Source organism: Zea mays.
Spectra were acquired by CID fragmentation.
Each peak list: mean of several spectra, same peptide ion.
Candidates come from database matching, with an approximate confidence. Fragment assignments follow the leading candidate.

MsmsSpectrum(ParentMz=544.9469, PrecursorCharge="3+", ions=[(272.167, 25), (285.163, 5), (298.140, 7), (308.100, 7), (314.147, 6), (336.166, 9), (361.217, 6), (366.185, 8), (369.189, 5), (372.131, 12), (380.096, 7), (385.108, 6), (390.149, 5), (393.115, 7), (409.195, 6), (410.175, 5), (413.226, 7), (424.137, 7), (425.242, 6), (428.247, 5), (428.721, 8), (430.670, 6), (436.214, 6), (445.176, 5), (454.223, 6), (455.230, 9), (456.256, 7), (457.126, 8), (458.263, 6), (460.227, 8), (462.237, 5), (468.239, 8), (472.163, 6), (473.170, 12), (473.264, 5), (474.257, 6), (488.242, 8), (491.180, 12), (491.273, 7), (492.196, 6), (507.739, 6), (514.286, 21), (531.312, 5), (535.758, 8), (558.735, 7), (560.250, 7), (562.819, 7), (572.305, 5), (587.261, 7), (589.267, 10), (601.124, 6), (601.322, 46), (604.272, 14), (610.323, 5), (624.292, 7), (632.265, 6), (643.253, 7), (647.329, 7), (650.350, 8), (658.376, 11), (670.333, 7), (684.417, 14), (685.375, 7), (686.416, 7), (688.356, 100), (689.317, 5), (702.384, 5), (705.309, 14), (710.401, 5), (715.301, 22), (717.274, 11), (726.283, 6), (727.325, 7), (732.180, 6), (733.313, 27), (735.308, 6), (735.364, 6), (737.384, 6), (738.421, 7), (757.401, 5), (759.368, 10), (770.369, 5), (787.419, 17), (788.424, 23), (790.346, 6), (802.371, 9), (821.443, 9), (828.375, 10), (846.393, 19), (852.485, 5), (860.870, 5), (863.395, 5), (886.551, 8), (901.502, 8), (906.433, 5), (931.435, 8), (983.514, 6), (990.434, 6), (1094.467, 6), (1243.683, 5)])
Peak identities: y2 (272.167), y4 (514.286), y5 (601.322), y6 (688.356), y7 (787.419), y11 (1243.683), b3 (390.149), b4 (491.180), b5 (604.272), b6 (733.313), b7 (846.393), y6-H2O (670.333), y6-NH3^2+ (336.166), y10-H2O^2+ (562.819), b3-H2O (372.131), b4-H2O (473.170), b5-NH3 (587.261), b6-H2O (715.301), b7-H2O (828.375), a6 (705.309)
Putative peptide: C[+57.0215]TQTLELVSSLEPR
Posterior probability: 99%
Modifications: carbamidomethylation on C1
Molecular formula: C68H117N19O25S